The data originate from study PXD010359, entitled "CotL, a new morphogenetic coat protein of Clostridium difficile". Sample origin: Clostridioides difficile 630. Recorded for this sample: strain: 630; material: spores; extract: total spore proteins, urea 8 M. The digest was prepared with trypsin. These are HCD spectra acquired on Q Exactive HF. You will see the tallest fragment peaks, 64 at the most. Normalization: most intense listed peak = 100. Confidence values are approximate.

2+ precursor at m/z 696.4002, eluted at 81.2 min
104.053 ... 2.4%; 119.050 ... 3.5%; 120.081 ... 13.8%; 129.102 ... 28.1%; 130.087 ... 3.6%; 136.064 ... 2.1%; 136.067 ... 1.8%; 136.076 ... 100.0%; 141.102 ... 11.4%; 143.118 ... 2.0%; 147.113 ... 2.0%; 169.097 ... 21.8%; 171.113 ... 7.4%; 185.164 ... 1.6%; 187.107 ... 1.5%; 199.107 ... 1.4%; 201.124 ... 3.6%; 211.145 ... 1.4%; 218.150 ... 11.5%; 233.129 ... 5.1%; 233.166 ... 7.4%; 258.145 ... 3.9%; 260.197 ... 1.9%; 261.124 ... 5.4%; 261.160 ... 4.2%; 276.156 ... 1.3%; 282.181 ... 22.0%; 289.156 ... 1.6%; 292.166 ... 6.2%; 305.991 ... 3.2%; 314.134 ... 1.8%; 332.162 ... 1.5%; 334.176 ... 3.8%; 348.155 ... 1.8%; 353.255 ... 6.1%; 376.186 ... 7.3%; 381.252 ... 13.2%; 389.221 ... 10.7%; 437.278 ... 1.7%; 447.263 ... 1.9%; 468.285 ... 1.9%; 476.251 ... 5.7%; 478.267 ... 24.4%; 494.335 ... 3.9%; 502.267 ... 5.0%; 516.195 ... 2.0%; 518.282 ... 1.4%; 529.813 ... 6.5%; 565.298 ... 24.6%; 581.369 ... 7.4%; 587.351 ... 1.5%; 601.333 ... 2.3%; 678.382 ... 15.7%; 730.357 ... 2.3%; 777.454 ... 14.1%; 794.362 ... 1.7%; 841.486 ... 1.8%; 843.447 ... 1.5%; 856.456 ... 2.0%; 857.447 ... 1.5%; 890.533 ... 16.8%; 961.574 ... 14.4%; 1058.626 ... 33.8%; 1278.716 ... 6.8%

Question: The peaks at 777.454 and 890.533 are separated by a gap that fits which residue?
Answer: The step is 113.079; leucine or isoleucine (L/I) has residue mass 113.084 and matches it.

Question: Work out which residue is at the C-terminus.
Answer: Alanine (A).

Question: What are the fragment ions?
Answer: {"218.15": "y2+ +KA", "478.27": "y4+ +PY", "565.30": "y5+ +S", "678.38": "y6+ +I", "777.45": "y7+ +V", "890.53": "y8+ +L", "961.57": "y9+ +A", "1058.63": "y10+ +P", "529.81": "y10++", "1278.72": "y12+ +GY", "171.11": "b2+ +IG", "334.18": "b3+ +Y", "502.27": "b5+ +PA", "201.12": "y2-NH3+", "143.12": "a2+", "141.10": "internal PA-CO", "169.10": "internal PA", "233.13": "internal YP-CO", "261.12": "internal YP", "282.18": "internal PAL", "292.17": "internal YK", "332.16": "internal YPA", "348.16": "internal SPY", "381.25": "internal PALV", "389.22": "internal PYK", "476.25": "internal SPYK", "494.34": "internal PALVI", "581.37": "internal PALVIS", "136.08": "immonium Y"}

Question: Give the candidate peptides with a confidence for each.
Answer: IGYPALVISPYKA
ID confidence: very high

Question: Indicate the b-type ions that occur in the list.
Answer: b2, b3 and b5.

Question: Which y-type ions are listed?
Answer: y2, y4, y5, y6, y7, y8, y9, y10 and y12.

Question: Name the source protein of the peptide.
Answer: Phage protein (CD630_09760, Q183Y1), residues 131 to 143.

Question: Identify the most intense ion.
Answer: m/z 136.076 represents immonium Y, namely the immonium ion of tyrosine.